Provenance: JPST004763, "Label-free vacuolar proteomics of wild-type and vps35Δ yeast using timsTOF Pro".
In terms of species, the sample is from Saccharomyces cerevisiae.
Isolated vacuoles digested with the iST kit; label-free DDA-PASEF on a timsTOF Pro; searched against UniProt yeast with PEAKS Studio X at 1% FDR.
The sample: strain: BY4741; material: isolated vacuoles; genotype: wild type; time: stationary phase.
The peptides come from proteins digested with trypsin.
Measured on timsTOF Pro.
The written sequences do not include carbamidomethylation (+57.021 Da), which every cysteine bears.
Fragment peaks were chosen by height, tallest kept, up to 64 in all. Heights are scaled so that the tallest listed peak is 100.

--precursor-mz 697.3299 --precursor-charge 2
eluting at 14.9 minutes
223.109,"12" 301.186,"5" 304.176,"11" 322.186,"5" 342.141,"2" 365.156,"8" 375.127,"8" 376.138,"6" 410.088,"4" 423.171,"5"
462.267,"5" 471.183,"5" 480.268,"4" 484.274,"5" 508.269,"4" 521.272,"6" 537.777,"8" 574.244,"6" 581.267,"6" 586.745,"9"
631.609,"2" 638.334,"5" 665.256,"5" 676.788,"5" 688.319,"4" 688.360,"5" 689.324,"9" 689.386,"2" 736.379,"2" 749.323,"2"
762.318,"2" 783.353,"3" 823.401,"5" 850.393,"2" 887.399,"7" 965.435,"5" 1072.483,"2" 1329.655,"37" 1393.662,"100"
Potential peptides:
  HALWSYDNLM[Oxidation]K | 90%
Modified residues: oxidation on M10; Molecular formula: C63H92N16O18S; Monoisotopic mass: 1392.6496 Da; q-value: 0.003; Protein match: Cell morphogenesis protein PAG1 (TAO3, P40468); Position in protein: 1782-1792; Protein's organism: Saccharomyces cerevisiae; Measured neutral mass: 1392.645 Da; Order not fixed by the main ion series: H1-L3, S5-D7, N8-K11
Matched peaks: 1393.66 parent, 304.18 b3-H2O, 521.27 y4, 322.19 b3, 508.27 b4, 688.32 parent-H2O^2, 480.27 a4, 1072.48 y8